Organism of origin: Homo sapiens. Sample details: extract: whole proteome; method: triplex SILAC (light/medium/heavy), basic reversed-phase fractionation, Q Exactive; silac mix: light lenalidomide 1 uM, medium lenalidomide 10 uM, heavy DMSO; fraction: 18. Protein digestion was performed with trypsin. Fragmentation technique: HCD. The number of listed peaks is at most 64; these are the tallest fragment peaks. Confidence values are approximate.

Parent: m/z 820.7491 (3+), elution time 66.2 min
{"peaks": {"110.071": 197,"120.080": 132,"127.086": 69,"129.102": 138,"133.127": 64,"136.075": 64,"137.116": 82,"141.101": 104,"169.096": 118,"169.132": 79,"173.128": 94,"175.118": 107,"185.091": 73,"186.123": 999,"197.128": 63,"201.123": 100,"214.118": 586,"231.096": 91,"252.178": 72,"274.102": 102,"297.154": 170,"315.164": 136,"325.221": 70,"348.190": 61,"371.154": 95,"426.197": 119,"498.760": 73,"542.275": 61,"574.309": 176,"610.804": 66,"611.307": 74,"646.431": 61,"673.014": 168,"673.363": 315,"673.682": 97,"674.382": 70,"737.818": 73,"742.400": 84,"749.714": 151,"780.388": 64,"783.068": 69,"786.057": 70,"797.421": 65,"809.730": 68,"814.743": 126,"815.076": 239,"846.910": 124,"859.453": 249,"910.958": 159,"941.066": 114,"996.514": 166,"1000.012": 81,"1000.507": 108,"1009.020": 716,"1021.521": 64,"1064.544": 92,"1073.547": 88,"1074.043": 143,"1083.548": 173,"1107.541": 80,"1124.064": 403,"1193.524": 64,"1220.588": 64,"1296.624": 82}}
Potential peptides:
#1 NVTEPVKTLEEHSHWVWNVR - confident
Molecular formula: C111H166N32O32; Cleavages seen: 11 of 19; From protein: EARP and GARP complex-interacting protein 1 (EIPR1, Q53HC9); Protein positions: 260-279; Residues the ladder does not order: N1-V2, P5-V6, T8-E11, W15-V16, W17-V19
Ion assignments: 186.123 -> a2, 1009.020 -> y16^2, 214.118 -> b2, 1124.064 -> y18^2, 859.453 -> y6, 815.076 -> p-17^3, 110.071 -> immonium H, 574.309 -> y4, 1083.548 -> y8, 297.154 -> b3-18, 996.514 -> y7, 910.958 -> y14^2, 749.714 -> y18^3, 1074.043 -> y17^2+i, 315.164 -> b3, 814.743 -> p-18^3, 846.910 -> y13^2, 426.197 -> b4-18, 1000.507 -> y16-17^2, 175.118 -> y1, 201.123 -> int. VT, 173.128 -> int. VT-28, 1064.544 -> y17-18^2, 231.096 -> int. TE, 1073.547 -> y17^2, 1000.012 -> y16-18^2, 169.132 -> int. PV-28, 611.307 -> y9^2+i, 498.760 -> y7^2, 325.221 -> int. PVK, 610.804 -> y9^2, 197.128 -> int. PV, 542.275 -> y8^2